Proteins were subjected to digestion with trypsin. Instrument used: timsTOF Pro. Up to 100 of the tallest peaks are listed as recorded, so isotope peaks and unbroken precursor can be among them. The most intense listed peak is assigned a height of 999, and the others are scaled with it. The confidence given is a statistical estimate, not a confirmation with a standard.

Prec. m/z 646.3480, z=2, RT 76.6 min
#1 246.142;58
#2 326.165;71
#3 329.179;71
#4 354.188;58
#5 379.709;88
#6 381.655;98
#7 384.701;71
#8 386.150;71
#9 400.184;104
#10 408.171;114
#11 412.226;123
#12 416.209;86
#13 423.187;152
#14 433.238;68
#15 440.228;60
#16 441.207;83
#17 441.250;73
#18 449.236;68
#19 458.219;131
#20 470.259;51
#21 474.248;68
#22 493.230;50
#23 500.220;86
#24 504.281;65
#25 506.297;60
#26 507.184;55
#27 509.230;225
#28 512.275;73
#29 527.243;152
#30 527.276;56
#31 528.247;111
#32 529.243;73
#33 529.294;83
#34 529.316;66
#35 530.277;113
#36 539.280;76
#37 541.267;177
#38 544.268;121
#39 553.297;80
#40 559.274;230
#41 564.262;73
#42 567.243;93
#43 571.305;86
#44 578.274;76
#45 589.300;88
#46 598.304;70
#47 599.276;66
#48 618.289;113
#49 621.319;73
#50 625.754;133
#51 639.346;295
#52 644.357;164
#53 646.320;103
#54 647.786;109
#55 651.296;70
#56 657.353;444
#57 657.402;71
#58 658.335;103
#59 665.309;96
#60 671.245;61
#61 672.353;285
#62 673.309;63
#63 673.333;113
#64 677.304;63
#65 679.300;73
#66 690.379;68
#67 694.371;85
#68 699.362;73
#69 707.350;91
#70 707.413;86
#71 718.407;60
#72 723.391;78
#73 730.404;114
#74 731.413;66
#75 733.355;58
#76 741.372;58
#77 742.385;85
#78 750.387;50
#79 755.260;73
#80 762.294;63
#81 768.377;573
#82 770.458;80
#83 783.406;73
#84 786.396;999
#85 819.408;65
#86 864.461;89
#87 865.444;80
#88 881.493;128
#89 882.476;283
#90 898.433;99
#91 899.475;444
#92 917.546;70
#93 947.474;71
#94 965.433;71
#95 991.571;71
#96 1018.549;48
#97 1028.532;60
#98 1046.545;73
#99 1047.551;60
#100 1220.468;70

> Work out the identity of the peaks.
246.142 is y2 +VQ, 506.297 is y4 +IF, 329.179 is b3 +QVT, 416.209 is b4 +S, 544.268 is b5 +Q, 657.353 is b6 +L, 786.396 is b7 +E, 899.475 is b8 +I, 1046.545 is b9 +F, 730.404 is y6-H2O, 527.243 is b5-NH3, 639.346 is b6-H2O, 768.377 is b7-H2O, 1028.532 is b9-H2O, 1018.549 is a9, 458.219 is int SQLE, 528.247 is b5-NH3 isotope, 731.413 is y6-H2O isotope, 1047.551 is b9 isotope

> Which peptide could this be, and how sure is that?
QVTSQLEIFVQ [0.99]

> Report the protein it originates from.
protein-glutamine gamma-glutamyltransferase (LOC113066051, A0A6P6MBV7, Carassius auratus), residues 715 to 725 (other genes whose proteins hold it: 7).

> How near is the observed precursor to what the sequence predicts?
Error in ppm: -0.4 (calculated m/z 646.3483).

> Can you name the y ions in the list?
y2 and y4.